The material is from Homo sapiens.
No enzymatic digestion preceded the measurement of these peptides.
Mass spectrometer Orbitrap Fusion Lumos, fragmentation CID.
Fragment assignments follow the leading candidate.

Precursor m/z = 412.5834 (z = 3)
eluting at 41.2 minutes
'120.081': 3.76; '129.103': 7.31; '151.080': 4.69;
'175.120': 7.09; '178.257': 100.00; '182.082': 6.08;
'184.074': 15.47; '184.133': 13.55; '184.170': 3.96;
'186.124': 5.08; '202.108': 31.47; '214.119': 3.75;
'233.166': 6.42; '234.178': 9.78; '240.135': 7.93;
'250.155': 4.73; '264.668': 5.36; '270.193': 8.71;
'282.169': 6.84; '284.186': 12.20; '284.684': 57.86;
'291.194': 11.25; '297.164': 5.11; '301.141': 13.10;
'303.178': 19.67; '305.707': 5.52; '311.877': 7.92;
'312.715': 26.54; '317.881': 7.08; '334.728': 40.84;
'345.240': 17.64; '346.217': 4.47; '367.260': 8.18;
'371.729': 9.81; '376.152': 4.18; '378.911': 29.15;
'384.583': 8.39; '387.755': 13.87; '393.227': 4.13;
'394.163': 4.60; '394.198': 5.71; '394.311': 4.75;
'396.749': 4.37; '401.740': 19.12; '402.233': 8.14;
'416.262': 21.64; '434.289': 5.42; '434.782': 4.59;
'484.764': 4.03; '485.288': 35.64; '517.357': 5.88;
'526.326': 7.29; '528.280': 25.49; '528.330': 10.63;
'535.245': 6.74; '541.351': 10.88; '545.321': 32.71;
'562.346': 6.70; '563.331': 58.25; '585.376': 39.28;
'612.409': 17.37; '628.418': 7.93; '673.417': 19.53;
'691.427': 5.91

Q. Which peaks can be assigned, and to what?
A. {"y4": 563.331, "b4": 545.321, "y3": 416.262, "y2": 303.178, "b5": 673.417, "b6-H2O^2+": 401.740, "b2": 270.193, "b6-NH3^2+": 402.233, "y1": 175.120, "y4^2+": 282.169, "y5": 691.427, "y5^2+": 346.217, "imm(F)": 120.081}

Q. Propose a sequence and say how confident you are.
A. RIFQKFLQR (near certain, 99%)

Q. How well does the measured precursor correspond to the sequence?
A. That is an error of -1.2 ppm, since the calculated m/z is 412.5839.

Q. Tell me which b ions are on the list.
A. b2, b4 and b5.